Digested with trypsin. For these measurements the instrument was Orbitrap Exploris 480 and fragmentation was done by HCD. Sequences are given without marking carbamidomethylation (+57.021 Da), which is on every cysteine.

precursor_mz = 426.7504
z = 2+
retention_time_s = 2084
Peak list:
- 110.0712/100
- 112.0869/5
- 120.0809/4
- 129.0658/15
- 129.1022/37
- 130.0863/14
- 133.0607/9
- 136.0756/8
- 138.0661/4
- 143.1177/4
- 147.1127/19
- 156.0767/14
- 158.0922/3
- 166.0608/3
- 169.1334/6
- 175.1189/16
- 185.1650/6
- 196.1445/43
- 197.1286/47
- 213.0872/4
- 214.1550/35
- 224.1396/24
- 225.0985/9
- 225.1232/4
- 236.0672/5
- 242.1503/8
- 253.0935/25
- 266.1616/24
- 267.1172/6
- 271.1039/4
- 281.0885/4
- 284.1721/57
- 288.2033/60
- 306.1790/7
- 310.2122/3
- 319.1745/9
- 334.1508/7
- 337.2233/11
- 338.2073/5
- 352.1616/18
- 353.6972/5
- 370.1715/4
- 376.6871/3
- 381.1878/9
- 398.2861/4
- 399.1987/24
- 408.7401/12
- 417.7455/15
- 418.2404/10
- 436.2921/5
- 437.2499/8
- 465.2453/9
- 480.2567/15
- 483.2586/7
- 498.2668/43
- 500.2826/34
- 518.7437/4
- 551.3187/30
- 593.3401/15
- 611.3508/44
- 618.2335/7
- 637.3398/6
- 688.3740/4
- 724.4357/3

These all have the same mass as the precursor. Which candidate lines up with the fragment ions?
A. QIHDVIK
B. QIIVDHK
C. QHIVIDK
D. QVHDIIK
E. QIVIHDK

Best fit: B

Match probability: 0.99
Interpreted peaks:
ion	m/z
y1	147.11
y2	284.17
y3	399.20
y4	498.27
y5	611.35
y5(2+)	306.18
y6	724.44
b2	242.15
b6(2+)	353.70
y1-H2O	129.10
y1-NH3	130.09
y2-H2O	266.16
y3-H2O	381.19
y4-H2O	480.26
y5-H2O	593.34
b2-H2O	224.14
b2-NH3	225.12
b3-H2O	337.22
b3-NH3	338.21
b4-H2O	436.29
b5-H2O	551.32
b6-H2O	688.37
a2	214.16
p-H2O(2+)	417.75
p-NH3(2+)	418.24
int(DH-CO)	225.10
int(DH)	253.09
int(VDH)	352.16
int(IVDH)	465.25
Imm-H	110.07